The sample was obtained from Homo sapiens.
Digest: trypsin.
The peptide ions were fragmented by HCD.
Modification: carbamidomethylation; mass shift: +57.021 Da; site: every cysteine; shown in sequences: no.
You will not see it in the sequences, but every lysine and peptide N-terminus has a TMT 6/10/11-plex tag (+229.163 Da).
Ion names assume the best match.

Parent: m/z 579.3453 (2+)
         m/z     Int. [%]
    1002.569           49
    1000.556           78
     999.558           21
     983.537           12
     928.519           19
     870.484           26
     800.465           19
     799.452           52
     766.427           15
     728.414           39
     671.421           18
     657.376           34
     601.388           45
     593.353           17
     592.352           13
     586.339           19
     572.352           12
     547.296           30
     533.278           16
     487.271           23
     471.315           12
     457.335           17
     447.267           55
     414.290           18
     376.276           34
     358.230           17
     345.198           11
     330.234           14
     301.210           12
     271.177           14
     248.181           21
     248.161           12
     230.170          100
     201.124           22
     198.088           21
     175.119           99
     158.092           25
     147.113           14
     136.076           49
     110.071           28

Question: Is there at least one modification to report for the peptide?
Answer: No, none to report.

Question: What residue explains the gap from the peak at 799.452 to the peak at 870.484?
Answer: The peaks are 71.032 apart, matching alanine (A) with residue mass 71.037.

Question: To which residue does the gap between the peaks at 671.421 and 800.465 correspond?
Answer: Delta = 129.044; match: glutamate (E) (residue mass 129.043).

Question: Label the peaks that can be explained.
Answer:
m/z 158.092: y1-NH3
m/z 175.119: y1
m/z 230.170: intact tag
m/z 271.177: y2-NH3
m/z 330.234: a1
m/z 358.230: b1
m/z 487.271: b2
m/z 572.352: y6
m/z 586.339: b3
m/z 657.376: b4
m/z 671.421: y7
m/z 728.414: b5
m/z 799.452: b6
m/z 800.465: y8
m/z 870.484: b7

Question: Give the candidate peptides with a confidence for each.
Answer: QEVAAAALR, probability 99%

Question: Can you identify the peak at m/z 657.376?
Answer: m/z 657.376, ion b4, the first 4 residues (QEVA), charge 1+.

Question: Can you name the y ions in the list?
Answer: y1, y6, y7 and y8.